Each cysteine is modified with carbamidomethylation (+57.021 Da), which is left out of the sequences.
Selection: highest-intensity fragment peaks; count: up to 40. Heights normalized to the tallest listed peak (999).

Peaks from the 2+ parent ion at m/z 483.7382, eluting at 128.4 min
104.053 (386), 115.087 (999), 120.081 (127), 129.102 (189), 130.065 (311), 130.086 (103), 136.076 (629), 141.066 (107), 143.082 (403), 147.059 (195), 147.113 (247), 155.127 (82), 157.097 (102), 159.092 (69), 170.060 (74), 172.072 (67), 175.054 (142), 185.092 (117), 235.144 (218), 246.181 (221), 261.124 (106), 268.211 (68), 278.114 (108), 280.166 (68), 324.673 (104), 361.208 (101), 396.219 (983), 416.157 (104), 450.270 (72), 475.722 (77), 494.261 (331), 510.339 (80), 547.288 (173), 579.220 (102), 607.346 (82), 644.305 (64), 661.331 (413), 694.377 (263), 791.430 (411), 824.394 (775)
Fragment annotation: 147.113 y1 +K | 246.181 y2 +V | 361.208 y3 +D | 547.288 y4 +W | 661.331 y5 +N | 824.394 y6 +Y | 143.082 b1 +[Carbamyl]-V | 129.102 y1-18 | 130.086 y1-17 | 644.305 y5-17 | 115.087 a1 | 278.114 internal-YN | 416.157 internal-NWD | 579.220 internal-YNWD | 136.076 Imm-Y | 159.092 Imm-W
Leading candidate: [Carbamyl]-VYNWDVK - 99%
Mods: carbamylation on the N-terminus; Formula: C45H63N11O13; Error: +1.2 ppm; Explained intensity: 51%; Species: Homo sapiens; Residues the ladder does not order: none

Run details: Biological source: Homo sapiens. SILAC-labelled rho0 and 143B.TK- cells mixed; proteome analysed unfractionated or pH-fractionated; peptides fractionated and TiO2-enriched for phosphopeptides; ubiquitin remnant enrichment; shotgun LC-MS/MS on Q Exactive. The sample: material: cells; strain: 143B.TK- and its rho0 derivative (mixed); method: SILAC labelling, Q Exactive; silac mix: rho0 cells versus parental 143B.TK- cells. Peptides were produced with trypsin as the protease. Fragmentation mode: HCD.